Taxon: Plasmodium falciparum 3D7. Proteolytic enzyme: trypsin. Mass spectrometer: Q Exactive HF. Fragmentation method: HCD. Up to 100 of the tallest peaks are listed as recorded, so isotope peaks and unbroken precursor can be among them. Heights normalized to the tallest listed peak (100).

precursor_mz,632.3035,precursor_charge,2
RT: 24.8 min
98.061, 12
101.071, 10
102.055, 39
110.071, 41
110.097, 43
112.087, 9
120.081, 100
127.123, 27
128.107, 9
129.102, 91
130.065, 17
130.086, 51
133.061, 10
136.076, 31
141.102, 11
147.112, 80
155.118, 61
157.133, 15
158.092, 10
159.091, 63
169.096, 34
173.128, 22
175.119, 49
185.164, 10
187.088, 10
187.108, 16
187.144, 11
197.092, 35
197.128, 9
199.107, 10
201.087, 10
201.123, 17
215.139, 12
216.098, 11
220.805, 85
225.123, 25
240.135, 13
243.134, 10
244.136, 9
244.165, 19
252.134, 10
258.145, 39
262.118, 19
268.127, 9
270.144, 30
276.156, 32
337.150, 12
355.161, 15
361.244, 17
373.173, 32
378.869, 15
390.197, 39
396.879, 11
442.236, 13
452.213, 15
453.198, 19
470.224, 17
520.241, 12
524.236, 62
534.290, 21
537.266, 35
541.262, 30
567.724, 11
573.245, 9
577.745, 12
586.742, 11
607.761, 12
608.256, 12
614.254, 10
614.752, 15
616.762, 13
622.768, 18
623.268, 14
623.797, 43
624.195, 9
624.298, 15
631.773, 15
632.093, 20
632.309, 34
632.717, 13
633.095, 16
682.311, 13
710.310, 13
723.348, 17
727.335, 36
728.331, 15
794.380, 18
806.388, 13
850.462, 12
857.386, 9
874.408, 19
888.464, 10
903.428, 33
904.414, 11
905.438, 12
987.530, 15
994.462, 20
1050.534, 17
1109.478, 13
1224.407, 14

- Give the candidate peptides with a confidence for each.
  [Delta:H(2)C(2)]-KDAEAWFNEK
ID confidence: fairly confident, 90%

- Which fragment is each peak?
  - 102.055: imm(E)
- 120.081: imm(F)
- 127.123: a1
- 129.102: y1-H2O
- 130.086: y1-NH3
- 147.112: y1
- 155.118: b1
- 159.091: imm(W)
- 201.087: AE internal
- 252.134: b2-H2O
- 258.145: y2-H2O
- 262.118: FN internal
- 270.144: b2
- 276.156: y2
- 373.173: y3-NH3
- 390.197: y3
- 452.213: b4-H2O
- 453.198: b4-NH3
- 470.224: b4
- 520.241: y4-NH3
- 524.236: b5-NH3
- 537.266: y4
- 541.262: b5
- 710.310: b6-NH3
- 723.348: y5
- 727.335: b6
- 794.380: y6
- 857.386: b7-NH3
- 874.408: b7
- 994.462: y8
- 1109.478: y9

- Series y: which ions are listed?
  y1, y2, y3, y4, y5, y6, y8 and y9.

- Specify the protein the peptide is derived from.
  Keratin, type I cytoskeletal 10 (KRT10, P13645, Homo sapiens), residues 334 to 343.